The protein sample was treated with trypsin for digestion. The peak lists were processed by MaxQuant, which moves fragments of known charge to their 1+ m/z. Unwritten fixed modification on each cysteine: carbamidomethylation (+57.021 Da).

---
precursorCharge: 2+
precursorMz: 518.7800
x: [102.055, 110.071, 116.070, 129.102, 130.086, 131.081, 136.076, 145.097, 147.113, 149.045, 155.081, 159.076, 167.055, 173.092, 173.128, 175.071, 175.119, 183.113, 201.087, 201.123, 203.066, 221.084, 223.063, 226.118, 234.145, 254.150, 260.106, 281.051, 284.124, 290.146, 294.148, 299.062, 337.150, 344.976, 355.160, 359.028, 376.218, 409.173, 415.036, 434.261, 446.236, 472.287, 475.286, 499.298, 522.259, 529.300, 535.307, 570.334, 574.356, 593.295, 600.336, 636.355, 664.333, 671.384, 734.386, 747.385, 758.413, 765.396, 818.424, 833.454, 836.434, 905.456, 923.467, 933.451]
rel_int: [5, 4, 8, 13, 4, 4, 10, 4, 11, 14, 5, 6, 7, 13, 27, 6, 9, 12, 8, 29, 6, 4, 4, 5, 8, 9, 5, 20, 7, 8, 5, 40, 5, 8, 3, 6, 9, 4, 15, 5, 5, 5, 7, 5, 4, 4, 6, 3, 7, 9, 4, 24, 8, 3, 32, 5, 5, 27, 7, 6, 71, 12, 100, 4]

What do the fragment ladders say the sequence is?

Precursor m/z 518.7800 at 2+ works out to 1035.545 Da neutral mass.

We read the y series from the C-terminus, starting from water plus a proton (19.018):
y1 147.113: +128.095 = K
y2 234.145: +87.032 = S
y4 434.261: +200.116 = a gap (could be L/I + S, or T + V, in either order)
y5 535.307: +101.046 = T
y6 636.355: +101.048 = T
y7 765.396: +129.041 = E
y8 836.434: +71.038 = A
y9 923.467: +87.033 = S
Taking the last y ion from MH+ leaves 113.09 = L/I

Sequence with mass gaps: LSAETT{200.116}SK. L stands for leucine or isoleucine, which have the same mass.

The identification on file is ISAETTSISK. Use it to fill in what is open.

200.116 Da is SI, whose residues add up to 200.116.
The peptide's calculated mass is 1035.545 Da.

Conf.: 99%
Peak labels:
ion	m/z
imm(E)	102.055
y1-H2O	129.102
y1-NH3	130.086
int SA-CO	131.081
y1	147.113
int SA	159.076
int AE-CO	173.092
a2	173.128
b2-H2O	183.113
int AE	201.087
b2	201.123
y2	234.145
b3-H2O	254.150
y4	434.261
y5	535.307
y6	636.355
y7-H2O	747.385
y7	765.396
y8-H2O	818.424
y8	836.434
y9-H2O	905.456
y9	923.467